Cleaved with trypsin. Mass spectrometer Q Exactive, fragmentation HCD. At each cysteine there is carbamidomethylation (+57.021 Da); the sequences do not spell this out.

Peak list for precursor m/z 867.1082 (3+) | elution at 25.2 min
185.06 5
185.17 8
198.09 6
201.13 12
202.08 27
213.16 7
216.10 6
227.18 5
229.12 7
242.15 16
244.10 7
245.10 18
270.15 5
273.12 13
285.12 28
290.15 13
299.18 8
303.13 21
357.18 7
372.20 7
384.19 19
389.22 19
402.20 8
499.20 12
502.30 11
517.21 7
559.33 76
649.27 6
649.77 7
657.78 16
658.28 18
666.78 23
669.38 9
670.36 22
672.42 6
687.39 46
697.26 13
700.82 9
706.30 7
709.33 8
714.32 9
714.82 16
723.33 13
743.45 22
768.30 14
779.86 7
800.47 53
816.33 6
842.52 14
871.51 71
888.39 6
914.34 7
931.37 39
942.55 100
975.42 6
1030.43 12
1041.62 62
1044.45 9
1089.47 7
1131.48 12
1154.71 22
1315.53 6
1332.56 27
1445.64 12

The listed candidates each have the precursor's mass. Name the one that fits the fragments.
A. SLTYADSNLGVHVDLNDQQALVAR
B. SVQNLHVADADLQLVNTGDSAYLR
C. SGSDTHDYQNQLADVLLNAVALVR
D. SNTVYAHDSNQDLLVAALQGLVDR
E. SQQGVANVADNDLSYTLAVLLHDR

Option D: SNTVYAHDSNQDLLVAALQGLVDR. Matched b and y ions: 1 for A, 0 for B, 0 for C, 20 for D and 2 for E.

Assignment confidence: secure
Fragment assignments: 290.15 y2, 389.22 y3, 502.30 y4, 559.33 y5, 687.39 y6, 800.47 y7, 871.51 y8, 942.55 y9, 1041.62 y10, 1154.71 y11, 202.08 b2, 303.13 b3, 402.20 b4, 975.42 b9, 1089.47 b10, 1332.56 b12, 666.78 b12^2, 1445.64 b13, 723.33 b13^2, 779.86 b14^2, 273.12 y2-NH3, 372.20 y3-NH3, 669.38 y6-H2O, 670.36 y6-NH3, 185.06 b2-NH3, 285.12 b3-H2O, 384.19 b4-H2O, 1315.53 b12-NH3, 657.78 b12-H2O^2, 658.28 b12-NH3^2, 714.32 b13-H2O^2, 714.82 b13-NH3^2, 185.17 int LV-CO, 198.09 int NT-H2O, 201.13 int TV, 213.16 int LV, 216.10 int NT, 227.18 int LL, 229.12 int DL, 242.15 int LQ, 244.10 int QD, 299.18 int LQG, 357.18 int QDL